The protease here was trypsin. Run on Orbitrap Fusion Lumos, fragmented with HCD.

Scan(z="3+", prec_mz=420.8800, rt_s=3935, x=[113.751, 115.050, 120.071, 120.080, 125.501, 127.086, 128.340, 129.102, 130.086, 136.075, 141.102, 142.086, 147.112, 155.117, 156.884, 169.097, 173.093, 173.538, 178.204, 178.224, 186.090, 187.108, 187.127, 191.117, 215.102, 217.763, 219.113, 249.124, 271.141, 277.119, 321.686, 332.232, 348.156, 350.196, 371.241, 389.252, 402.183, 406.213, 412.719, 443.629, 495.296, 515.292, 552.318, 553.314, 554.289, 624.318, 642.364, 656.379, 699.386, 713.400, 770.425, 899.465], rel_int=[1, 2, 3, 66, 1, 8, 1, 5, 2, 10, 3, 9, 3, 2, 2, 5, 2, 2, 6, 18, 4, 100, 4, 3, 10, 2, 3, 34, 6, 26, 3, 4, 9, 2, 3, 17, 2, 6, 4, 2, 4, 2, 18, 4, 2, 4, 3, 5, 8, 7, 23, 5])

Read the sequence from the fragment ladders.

A precursor at m/z 420.8800 with charge 3+ means a neutral mass of 1259.618 Da.

y series, C-terminal residue first, counted from water plus a proton (19.018):
y1 147.112: +128.094 = K
y 389.252: +242.140 = possibly E + L/I, or K + N (order not shown)
y 552.318: +163.066 = Y
y 699.386: +147.068 = F
y 770.425: +71.039 = A
y 899.465: +129.040 = E
MH+ minus the last y ion: 361.16 = a gap that this step does not resolve

Together the steps give <gap 361.16>EAFY<gap 242.140>K, with each open stretch written as its mass.

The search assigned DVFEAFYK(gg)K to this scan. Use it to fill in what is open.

361.16: DVF, 361.164 by calculation
242.140: K(gg), 242.138 by calculation
The peptide's calculated mass is 1259.619 Da.

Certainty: almost certain
Peak identities: {"120.080": "imm F", "129.102": "y1-H2O", "130.086": "y1-NH3", "136.075": "imm Y", "147.112": "y1", "187.108": "a2", "191.117": "internal AF-CO", "215.102": "b2", "219.113": "internal AF", "249.124": "internal FE-CO", "277.119": "internal FE", "348.156": "internal FEA", "350.196": "y4^2", "371.241": "y2-H2O", "389.252": "y2", "406.213": "internal YK(gg)", "552.318": "y3", "624.318": "internal AFYK(gg)", "699.386": "y4", "770.425": "y5", "899.465": "y6"}